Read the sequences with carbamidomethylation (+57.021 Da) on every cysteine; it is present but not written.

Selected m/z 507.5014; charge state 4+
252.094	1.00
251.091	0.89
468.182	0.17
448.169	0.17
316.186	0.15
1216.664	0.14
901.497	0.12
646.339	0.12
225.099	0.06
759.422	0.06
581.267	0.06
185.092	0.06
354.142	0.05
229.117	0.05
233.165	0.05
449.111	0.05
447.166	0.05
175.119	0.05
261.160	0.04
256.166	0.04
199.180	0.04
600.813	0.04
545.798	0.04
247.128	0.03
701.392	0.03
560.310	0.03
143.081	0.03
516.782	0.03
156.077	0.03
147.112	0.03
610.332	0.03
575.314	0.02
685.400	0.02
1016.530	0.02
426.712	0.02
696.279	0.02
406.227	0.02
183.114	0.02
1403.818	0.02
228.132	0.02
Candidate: SHENIDDPARADVYKPSL
Match confidence: very likely
Alternative assignments: none
Theoretical neutral mass: 2025.9756 Da | Explained intensity: 17% | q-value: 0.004 | Precursor neutral mass: 2025.976 Da | Order not shown by the fragments: S1-H2, A9-K15, P16-L18
Labelled peaks:
252.094	1.00 = none
251.091	0.89 = none
468.182	0.17 = b4+
448.169	0.17 = none
316.186	0.15 = y3+
1216.664	0.14 = y11+
901.497	0.12 = none
646.339	0.12 = none
225.099	0.06 = b2+
759.422	0.06 = none
581.267	0.06 = b5+
185.092	0.06 = none
354.142	0.05 = b3+
229.117	0.05 = none
233.165	0.05 = none
449.111	0.05 = none
447.166	0.05 = none
175.119	0.05 = none
261.160	0.04 = none
256.166	0.04 = none
199.180	0.04 = none
600.813	0.04 = none
545.798	0.04 = none
247.128	0.03 = none
701.392	0.03 = none
560.310	0.03 = y10++
143.081	0.03 = none
516.782	0.03 = none
156.077	0.03 = none
147.112	0.03 = none
610.332	0.03 = none
575.314	0.02 = none
685.400	0.02 = none
1016.530	0.02 = none
426.712	0.02 = none
696.279	0.02 = none
406.227	0.02 = y11+++
183.114	0.02 = none
1403.818	0.02 = none
228.132	0.02 = none

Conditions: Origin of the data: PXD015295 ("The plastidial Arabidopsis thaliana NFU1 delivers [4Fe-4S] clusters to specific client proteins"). Sample origin: Arabidopsis thaliana. Recorded for this sample: material: seedlings; time: 14 days; extract: anti-GFP co-immunoprecipitate. Enzymatic digestion was performed using trypsin. Measured on Q Exactive. Charge deconvolution was applied to those fragments whose charge was readable.